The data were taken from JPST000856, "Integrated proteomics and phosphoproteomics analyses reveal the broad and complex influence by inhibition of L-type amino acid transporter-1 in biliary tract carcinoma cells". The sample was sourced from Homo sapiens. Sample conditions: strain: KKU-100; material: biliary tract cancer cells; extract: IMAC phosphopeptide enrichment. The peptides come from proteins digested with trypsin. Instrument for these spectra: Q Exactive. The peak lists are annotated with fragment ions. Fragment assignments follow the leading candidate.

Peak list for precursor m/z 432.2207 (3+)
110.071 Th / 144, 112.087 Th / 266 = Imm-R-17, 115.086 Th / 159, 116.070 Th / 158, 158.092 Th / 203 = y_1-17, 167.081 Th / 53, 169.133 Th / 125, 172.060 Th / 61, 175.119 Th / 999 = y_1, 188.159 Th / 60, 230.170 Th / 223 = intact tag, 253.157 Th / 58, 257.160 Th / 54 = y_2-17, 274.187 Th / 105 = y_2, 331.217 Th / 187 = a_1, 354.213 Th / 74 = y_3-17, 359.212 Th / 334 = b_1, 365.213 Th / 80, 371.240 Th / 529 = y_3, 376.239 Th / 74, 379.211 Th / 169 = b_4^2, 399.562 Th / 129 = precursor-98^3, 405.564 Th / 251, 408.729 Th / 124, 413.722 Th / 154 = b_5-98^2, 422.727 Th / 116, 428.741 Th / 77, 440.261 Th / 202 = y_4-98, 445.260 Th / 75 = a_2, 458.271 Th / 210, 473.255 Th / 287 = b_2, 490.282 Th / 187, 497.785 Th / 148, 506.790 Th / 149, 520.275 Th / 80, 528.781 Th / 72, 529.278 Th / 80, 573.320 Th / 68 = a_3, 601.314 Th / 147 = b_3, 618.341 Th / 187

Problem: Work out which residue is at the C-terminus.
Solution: R (arginine).

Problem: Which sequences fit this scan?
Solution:
#1 (+229.16)-ENQRS(+79.97)PVR (prob. 0.99)

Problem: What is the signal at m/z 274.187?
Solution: What appears at m/z 274.187 is y_2, namely the last 2 residues (VR), charge 1+.